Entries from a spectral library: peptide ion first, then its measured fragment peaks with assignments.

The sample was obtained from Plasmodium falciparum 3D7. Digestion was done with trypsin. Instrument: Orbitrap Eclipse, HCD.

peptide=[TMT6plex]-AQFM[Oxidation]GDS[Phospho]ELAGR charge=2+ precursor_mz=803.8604
110.071 20;
112.076 3;
112.087 3 "immonium R-NH3";
136.076 8;
158.092 8 "y1-NH3";
173.149 7;
175.119 11 "y1";
175.156 4;
176.159 6;
181.578 7;
181.584 9;
184.073 8;
186.153 6;
188.159 9;
215.114 6 "y2-NH3";
230.170 100 "cleaved tag";
232.140 5 "y2";
248.180 6;
273.212 13 "a1";
286.151 4 "y3-NH3";
301.207 23 "b1";
303.177 7 "y3";
312.155 3;
344.213 4;
344.249 5;
376.275 16;
393.233 6;
401.271 8 "a2";
416.261 14 "y4";
429.266 26 "b2";
473.256 3;
490.318 3;
501.247 5;
515.245 5;
545.304 5 "y5";
548.339 31 "a3";
576.334 12 "b3";
614.325 11 "y6-H3PO4";
632.335 5;
640.305 4;
659.370 5 "b4-CH4SO";
680.345 5;
714.360 3;
716.391 4 "b5-CH4SO";
722.872 59;
731.877 22;
747.360 3;
754.870 5 "parent-H3PO4 2+";
786.373 10 "y8-H3PO4";
831.418 9 "b6-CH4SO";
869.410 7;
900.440 3;
1001.487 4;
1016.478 9;
1029.482 10;
1047.493 4;
1127.507 4;
1142.566 3;
1144.534 5;
1215.571 5;
1286.608 7;
1287.609 11;
1289.619 13;
1307.630 3
Match probability: 0.99

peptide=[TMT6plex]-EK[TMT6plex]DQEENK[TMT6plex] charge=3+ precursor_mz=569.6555
110.071 14;
136.076 4;
173.150 7;
175.156 4;
176.160 7;
186.066 10;
186.153 4;
188.160 6;
230.170 100 "cleaved tag";
247.197 4;
248.181 4;
280.220 9;
294.218 5;
313.244 6;
344.742 7;
358.739 8 "b2 2+";
376.276 32 "y1";
401.763 4;
415.761 7;
444.734 4;
453.247 8;
466.285 15;
467.756 4;
473.329 11;
480.282 8 "b4 2+";
490.319 16 "y2";
520.805 7;
529.811 8;
530.806 8;
531.628 6;
537.302 10;
543.305 6;
544.803 7 "b5 2+";
545.305 7 "b5 2+ iso1";
563.985 8 "parent-NH3 3+";
564.316 13 "parent-NH3 3+ iso1";
595.327 4;
595.828 4;
609.325 5 "b6 2+";
609.826 9;
619.361 11 "y3";
666.842 11;
675.351 4;
675.853 7;
739.900 8;
748.403 7 "y4";
766.409 5;
766.908 10;
774.917 7;
775.418 30;
775.918 35;
776.922 38;
991.488 4 "y6";
1120.531 5;
1121.533 6;
1375.676 6;
1380.695 5;
1391.700 7;
1392.698 8;
1393.699 10;
1395.702 6;
1396.714 8;
1397.720 9;
1399.715 9
Match probability: 0.85
Other candidates: [TMT6plex]-EENK[TMT6plex]EENK[TMT6plex] (0.10)

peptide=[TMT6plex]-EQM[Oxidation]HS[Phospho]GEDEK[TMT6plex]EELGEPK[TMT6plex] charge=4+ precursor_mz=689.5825
110.071 46 "immonium H";
136.076 7;
173.149 8;
175.156 6;
176.159 8;
181.581 6;
186.153 5;
188.160 5;
230.170 100 "cleaved tag";
237.168 9 "y2 2+";
248.181 6;
313.244 5;
317.202 4;
330.270 5;
331.218 6 "a1";
340.190 13;
344.213 6;
345.197 5;
359.213 17 "b1";
372.189 10;
376.239 5;
376.276 51 "y1";
388.698 7;
403.211 5;
417.209 5;
420.697 5 "b5-H3PO4 2+";
433.297 6;
444.277 6;
459.276 7 "a2";
473.328 72 "y2";
481.730 5;
487.271 29 "b2";
487.307 5 "internal EK[TMT6plex]";
489.360 4;
539.244 10;
542.314 6;
555.614 5;
560.287 10;
564.946 9;
570.308 20 "b3-CH4SO";
598.628 7;
601.956 5;
607.960 9;
629.293 5;
631.858 5;
634.306 9 "b3";
640.370 6;
640.873 40;
649.090 7;
649.339 6;
649.874 33;
659.393 21 "y4";
665.089 4 "parent-H3PO4 4+";
665.340 6 "parent-H3PO4 4+ iso1";
694.414 5 "y8 2+";
704.343 5;
721.372 9;
758.935 8 "y9 2+";
772.476 8 "y5";
794.353 5;
816.447 6 "y10 2+";
909.479 8 "y12 2+";
943.990 9 "y13-H3PO4 2+";
1125.612 5
Match probability: 0.99